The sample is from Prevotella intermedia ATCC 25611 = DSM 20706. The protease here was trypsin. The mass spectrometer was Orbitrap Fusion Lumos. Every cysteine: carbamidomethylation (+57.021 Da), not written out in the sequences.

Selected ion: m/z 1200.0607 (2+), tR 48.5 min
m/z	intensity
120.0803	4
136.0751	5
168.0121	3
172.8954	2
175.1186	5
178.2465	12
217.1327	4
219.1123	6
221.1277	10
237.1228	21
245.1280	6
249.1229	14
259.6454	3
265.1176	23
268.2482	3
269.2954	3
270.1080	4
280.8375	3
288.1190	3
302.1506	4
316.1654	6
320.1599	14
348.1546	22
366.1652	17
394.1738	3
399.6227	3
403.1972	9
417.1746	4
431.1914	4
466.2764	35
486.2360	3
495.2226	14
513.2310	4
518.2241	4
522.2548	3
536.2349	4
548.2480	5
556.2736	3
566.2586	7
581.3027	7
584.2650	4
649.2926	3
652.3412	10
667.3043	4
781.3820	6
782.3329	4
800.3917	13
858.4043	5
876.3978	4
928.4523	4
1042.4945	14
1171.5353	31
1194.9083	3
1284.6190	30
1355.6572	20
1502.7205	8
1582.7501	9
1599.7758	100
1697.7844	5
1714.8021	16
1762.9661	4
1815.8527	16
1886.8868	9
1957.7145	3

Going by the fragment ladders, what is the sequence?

For precursor m/z 1200.0607 and charge 2+: neutral mass 2398.107 Da.

The y ladder begins at 19.018 (water plus a proton) and is read from the C-terminus:
y1 175.1186: +156.1008 = R
y3 466.2764: +291.1578 = a gap (could be K + Y, in either order)
y4 581.3027: +115.0263 = D
y5 652.3412: +71.0385 = A
y6 781.3820: +129.0408 = E
y7 928.4523: +147.0703 = F
y8 1042.4945: +114.0422 = N
y9 1171.5353: +129.0408 = E
y10 1284.6190: +113.0837 = L/I
y11 1355.6572: +71.0382 = A
y12 1502.7205: +147.0633 = F
y13 1599.7758: +97.0553 = P
y14 1714.8021: +115.0263 = D
y15 1815.8527: +101.0506 = T
y16 1886.8868: +71.0341 = A
How far from the last y ion to MH+? 512.23 = a gap that this step does not resolve

For the b series, read from the N-terminus and start from a proton (1.007):
b2 265.1176: +264.1103 = a gap (could be T + Y, in either order)
b3 366.1652: +101.0476 = T
b4 513.2310: +147.0658 = F
b5 584.2650: +71.0340 = A

These singly charged ions give only part of the sequence: [264.1103 Da]TFATDPFALENFEAD[291.1578 Da]R. I and L are not distinguished.

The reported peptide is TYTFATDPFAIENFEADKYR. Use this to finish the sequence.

Gap 264.1103 -> TY (264.111)
Gap 291.1578 -> KY (291.158)
Total: 2398.112 Da calculated, 2398.107 Da from the precursor.

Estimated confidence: 0.99
Labelled peaks:
  120.0803 immonium F
  136.0751 immonium Y
  175.1186 y1
  217.1327 internal PF-CO
  219.1123 internal FA
  221.1277 internal TF-CO
  237.1228 a2
  245.1280 internal PF
  249.1229 internal TF
  265.1176 b2
  270.1080 internal ATD-H2O
  288.1190 internal ATD
  302.1506 internal TFA-H2O
  316.1654 internal PFA
  320.1599 internal TFA
  348.1546 b3-H2O
  366.1652 b3
  431.1914 internal DPFA
  466.2764 y3
  495.2226 b4-H2O
  513.2310 b4
  556.2736 a5
  566.2586 b5-H2O
  581.3027 y4
  584.2650 b5
  652.3412 y5
  667.3043 b6-H2O
  781.3820 y6
  782.3329 b7-H2O
  800.3917 y13++
  928.4523 y7
  1042.4945 y8
  1171.5353 y9
  1284.6190 y10
  1355.6572 y11
  1502.7205 y12
  1582.7501 y13-NH3
  1599.7758 y13
  1697.7844 y14-NH3
  1714.8021 y14
  1815.8527 y15
  1886.8868 y16